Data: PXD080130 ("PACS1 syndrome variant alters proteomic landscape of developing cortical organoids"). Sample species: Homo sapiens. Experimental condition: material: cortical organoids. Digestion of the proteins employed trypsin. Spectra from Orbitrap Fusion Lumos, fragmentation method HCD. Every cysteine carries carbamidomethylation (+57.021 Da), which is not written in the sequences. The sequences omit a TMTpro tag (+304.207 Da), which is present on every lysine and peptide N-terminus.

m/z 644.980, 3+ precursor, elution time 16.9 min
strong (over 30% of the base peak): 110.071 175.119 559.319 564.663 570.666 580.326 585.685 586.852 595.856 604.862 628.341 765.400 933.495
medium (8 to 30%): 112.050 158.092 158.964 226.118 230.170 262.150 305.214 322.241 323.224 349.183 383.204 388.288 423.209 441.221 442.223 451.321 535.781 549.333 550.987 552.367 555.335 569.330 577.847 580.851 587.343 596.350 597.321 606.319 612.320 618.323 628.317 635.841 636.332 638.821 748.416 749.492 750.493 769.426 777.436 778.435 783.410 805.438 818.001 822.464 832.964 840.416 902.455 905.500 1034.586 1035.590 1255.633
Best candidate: STSPAGQHHS[Phospho]PISSR
Conf.: 99%
Chemical formula: C71[13C]7H127N24[15N]2O29P | Calculated monoisotopic mass: 1931.9175 Da | Matched intensity: 43% | Cleavages seen: 9 of 14 | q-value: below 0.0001 | Organism: Homo sapiens | Measured neutral mass: 1931.918 Da
Annotated peaks: 559.319 = y5, 110.071 = immonium H, 765.400 = y7-98, 628.341 = y6-98, 580.326 = b3, 175.119 = y1, 933.495 = b7, 383.204 = y7-98^2, 805.438 = b6, 612.320 = precursor-98^3, 305.214 = whole tag, 349.183 = y3, 748.416 = b5, 638.821 = b10-98^2, 905.500 = a7, 777.436 = a6, 535.781 = b8^2, 262.150 = y2, 1255.633 = y12-98, 902.455 = y8-98, 158.092 = y1-17, 226.118 = int(PAG), 628.317 = y12-98^2